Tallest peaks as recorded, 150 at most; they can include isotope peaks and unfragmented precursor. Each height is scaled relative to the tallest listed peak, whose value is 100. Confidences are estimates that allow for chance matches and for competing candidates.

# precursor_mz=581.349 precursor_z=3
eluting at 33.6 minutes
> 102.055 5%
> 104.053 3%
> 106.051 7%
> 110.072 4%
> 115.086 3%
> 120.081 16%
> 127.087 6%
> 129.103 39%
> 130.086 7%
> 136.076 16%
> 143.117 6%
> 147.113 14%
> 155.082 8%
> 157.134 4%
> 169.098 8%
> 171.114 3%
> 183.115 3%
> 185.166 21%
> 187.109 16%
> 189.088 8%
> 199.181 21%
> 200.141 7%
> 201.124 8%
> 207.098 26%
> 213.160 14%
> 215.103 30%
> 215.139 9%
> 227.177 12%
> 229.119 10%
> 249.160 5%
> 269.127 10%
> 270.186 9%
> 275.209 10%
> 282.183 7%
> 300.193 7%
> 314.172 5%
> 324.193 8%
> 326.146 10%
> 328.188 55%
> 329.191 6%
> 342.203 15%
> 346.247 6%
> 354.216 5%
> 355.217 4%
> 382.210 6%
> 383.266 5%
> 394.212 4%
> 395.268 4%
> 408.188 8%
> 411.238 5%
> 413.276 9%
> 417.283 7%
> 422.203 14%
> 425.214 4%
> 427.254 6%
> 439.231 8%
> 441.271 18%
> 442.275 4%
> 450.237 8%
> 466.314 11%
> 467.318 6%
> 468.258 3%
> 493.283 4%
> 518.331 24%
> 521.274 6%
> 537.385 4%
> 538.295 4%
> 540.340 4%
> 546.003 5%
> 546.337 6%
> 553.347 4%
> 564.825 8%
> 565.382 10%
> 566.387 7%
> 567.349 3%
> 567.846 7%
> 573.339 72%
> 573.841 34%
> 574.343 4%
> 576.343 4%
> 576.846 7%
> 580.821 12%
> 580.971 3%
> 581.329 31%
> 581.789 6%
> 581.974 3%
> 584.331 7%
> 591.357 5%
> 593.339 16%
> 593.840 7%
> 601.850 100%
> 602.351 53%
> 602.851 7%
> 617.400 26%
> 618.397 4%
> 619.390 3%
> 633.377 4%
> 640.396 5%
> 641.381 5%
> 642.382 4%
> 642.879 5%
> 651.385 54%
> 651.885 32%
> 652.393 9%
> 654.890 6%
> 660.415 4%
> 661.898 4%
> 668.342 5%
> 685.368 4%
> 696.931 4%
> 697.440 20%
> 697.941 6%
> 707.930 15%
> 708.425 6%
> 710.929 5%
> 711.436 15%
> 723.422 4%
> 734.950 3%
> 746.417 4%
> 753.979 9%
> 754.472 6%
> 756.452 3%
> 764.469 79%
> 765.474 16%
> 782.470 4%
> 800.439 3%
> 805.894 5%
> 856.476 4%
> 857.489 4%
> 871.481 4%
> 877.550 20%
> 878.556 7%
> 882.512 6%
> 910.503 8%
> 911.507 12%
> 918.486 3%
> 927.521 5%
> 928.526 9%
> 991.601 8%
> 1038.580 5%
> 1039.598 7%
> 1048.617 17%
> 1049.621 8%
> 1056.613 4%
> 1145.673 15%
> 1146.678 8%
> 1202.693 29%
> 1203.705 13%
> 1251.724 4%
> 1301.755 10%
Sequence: VDIIVGPGNIFVTAAKK
Chance of being right: 0.99
Theoretical neutral mass: 1741.0138 Da; Backbone bonds with an ion: 15 of 16; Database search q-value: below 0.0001; From protein: Histidinol dehydrogenase (hisD, P60862); Position in protein: 203-219
Annotation:
  120.081 imm(F)
  127.087 internal-GP-CO
  129.103 y1-H2O
  130.086 y1-NH3
  147.113 y1
  155.082 internal-GP
  183.115 internal-VT-H2O
  185.166 internal-IV-CO
  187.109 a2
  199.181 internal-II-CO
  200.141 internal-AK
  201.124 internal-VT
  213.160 internal-IV
  215.103 b2
  227.177 internal-II
  229.119 internal-DI
  269.127 internal-PGN
  275.209 y2
  300.193 a3
  326.146 internal-GPGN
  328.188 b3
  329.191 b3 isotope
  342.203 internal-DII
  346.247 y3
  382.210 internal-PGNI
  383.266 internal-IIVG
  413.276 a4
  417.283 y4
  441.271 b4
  442.275 b4 isotope
  518.331 y5
  540.340 b5
  564.825 y11-NH3(2+)
  573.339 y11(2+)
  573.841 y11(2+) isotope
  574.343 y11(2+) 2nd isotope
  593.339 y12-NH3(2+)
  593.840 y12-NH3(2+) isotope
  601.850 y12(2+)
  602.351 y12(2+) isotope
  602.851 y12(2+) 2nd isotope
  617.400 y6
  651.385 y13(2+)
  651.885 y13(2+) isotope
  707.930 y14(2+)
  708.425 y14(2+) isotope
  764.469 y7
  765.474 y7 isotope
  877.550 y8
  878.556 y8 isotope
  991.601 y9
  1048.617 y10
  1049.621 y10 isotope
  1145.673 y11
  1146.678 y11 isotope
  1202.693 y12
  1203.705 y12 isotope
  1301.755 y13

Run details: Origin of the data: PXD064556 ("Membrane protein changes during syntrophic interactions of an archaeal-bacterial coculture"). Organisms in this study: Nitratidesulfovibrio vulgaris str. Hildenborough and Methanococcus maripaludis S2. The sample: treatment: monoculture; material: whole cells; medium: CCMA medium, anaerobic, 37 °C; time: stationary phase. enzyme=trypsin. Instrument: Orbitrap Exploris 480, HCD.